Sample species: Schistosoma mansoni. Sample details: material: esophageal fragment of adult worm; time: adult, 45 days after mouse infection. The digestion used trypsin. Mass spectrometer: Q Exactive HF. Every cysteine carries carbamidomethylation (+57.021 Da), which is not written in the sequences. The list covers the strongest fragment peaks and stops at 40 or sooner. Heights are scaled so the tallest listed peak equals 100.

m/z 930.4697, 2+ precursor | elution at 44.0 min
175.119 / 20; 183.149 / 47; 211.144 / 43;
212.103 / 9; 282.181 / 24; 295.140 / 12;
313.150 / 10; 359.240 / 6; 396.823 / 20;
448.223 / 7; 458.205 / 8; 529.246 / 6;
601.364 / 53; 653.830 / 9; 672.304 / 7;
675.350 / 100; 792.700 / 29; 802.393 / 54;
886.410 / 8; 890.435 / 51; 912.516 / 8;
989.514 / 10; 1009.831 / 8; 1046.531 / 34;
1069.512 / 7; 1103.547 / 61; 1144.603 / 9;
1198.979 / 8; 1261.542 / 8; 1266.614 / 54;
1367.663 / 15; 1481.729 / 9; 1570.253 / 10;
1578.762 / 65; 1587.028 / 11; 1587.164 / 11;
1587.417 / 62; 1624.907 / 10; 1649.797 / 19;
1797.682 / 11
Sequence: PIAPNTYGGVSQPSCLAK (99%)
Modifications: only the fixed ones; Calculated mass: 1858.9247 Da; Error: +0.1 ppm; Explained intensity: 60%; Source protein: Reactive oxygen species modulator 1 (G4VML9); Residues: 2-19; Species: Schistosoma mansoni; Residues the ladder does not order: P1-I2, P4-N5, S11-Q12, P13-K18
Marked peaks:
175.119 / 20 ?; 183.149 / 47 a2; 211.144 / 43 b2;
212.103 / 9 internal PN; 282.181 / 24 b3; 295.140 / 12 internal PNT-H2O;
313.150 / 10 internal PNT; 359.240 / 6 ?; 396.823 / 20 ?;
448.223 / 7 ?; 458.205 / 8 internal PSCL; 529.246 / 6 internal PSCLA;
601.364 / 53 ?; 653.830 / 9 ?; 672.304 / 7 ?;
675.350 / 100 y6; 792.700 / 29 ?; 802.393 / 54 ?;
886.410 / 8 ?; 890.435 / 51 y8; 912.516 / 8 ?;
989.514 / 10 y9; 1009.831 / 8 ?; 1046.531 / 34 y10;
1069.512 / 7 ?; 1103.547 / 61 y11; 1144.603 / 9 ?;
1198.979 / 8 ?; 1261.542 / 8 ?; 1266.614 / 54 y12;
1367.663 / 15 y13; 1481.729 / 9 ?; 1570.253 / 10 ?;
1578.762 / 65 y15; 1587.028 / 11 ?; 1587.164 / 11 ?;
1587.417 / 62 ?; 1624.907 / 10 ?; 1649.797 / 19 y16;
1797.682 / 11 ?